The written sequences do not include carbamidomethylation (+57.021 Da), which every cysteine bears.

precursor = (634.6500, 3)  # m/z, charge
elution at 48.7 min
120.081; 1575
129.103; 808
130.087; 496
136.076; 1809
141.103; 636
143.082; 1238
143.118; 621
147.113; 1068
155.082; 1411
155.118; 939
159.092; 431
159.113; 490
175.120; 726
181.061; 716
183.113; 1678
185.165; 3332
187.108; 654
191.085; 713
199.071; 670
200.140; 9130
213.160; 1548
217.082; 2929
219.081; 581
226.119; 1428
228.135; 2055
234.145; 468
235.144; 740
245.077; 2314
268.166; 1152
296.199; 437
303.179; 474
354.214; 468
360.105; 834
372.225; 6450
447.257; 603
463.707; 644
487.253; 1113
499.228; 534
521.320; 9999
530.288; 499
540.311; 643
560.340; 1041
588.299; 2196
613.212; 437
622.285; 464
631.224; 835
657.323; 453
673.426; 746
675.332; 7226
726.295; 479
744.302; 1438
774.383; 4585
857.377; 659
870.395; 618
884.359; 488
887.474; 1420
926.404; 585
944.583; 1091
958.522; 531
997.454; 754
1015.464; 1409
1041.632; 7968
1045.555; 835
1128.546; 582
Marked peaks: y1 at 147.113, y3 at 372.225, y4 at 487.253, y5 at 588.299, y6 at 675.332, y9 at 958.522, y10 at 1045.555, b2 at 245.077, b3 at 360.105, b6 at 631.224, b7 at 744.302, b10 at 1015.464, b11 at 1128.546, y1-H2O at 129.103, y1-NH3 at 130.087, y3-H2O at 354.214, y6-H2O at 657.323, b6-H2O at 613.212, b7-H2O at 726.295, b9-H2O at 926.404, b10-H2O at 997.454, a2 at 217.082
Sequences that fit: {"DEDDGVILSAIVSTDPQK": "near certain"}
Modifications: none
Elemental formula: C80H132N20O33
Monoisotopic mass: 1900.9266 Da
Mass error: +0.8 ppm
Explained intensity: 34%
Bonds covered: 13 of 17
From protein: Beta,beta-carotene 15,15'-dioxygenase (BCO1, Q9HAY6)
Position in protein: 468-485
Neutral mass: 1900.928 Da

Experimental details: Sample organism: Homo sapiens. Proteolytic enzyme: trypsin. Fragmented by HCD.